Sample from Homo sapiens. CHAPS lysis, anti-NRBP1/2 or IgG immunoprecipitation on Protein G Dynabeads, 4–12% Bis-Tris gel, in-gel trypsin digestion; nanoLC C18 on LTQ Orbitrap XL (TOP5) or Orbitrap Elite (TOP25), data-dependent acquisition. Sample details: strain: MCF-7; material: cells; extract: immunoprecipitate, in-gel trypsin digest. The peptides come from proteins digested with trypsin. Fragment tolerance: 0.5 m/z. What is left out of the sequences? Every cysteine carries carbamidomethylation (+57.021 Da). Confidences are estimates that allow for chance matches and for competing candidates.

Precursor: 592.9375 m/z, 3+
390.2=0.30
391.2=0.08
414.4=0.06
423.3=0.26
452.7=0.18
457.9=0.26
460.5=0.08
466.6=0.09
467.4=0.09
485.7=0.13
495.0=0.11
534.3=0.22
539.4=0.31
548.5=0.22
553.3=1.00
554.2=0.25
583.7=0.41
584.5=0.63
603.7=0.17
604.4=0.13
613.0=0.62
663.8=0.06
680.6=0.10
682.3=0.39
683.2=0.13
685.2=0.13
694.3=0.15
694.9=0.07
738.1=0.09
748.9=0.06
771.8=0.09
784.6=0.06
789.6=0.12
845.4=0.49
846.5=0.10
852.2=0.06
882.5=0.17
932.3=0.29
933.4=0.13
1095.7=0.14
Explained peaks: y(3) at 390.2, y(3) 13C at 391.2, y(6)²⁺ at 423.3, b(8)-H2O²⁺ at 457.9, b(8)²⁺ at 466.6, y(7)²⁺ at 495.0, b(9)-H2O²⁺ at 539.4, b(9)²⁺ at 548.5, y(4) at 553.3, y(4) 13C at 554.2, b(10)²⁺ at 613.0, y(5) at 682.3, y(5) 13C at 683.2, b(11)²⁺ at 694.3, b(12)²⁺ at 738.1, b(7) at 789.6, y(6) at 845.4, y(6) 13C at 846.5, b(8) at 932.3, b(8) 13C at 933.4
Sequence: FAQHGTFE(+14.02)YEYSQR
Certainty: toss-up, 40%
Lower-ranked matches: other - toss-up, 60%
Neutral mass: 1775.791 Da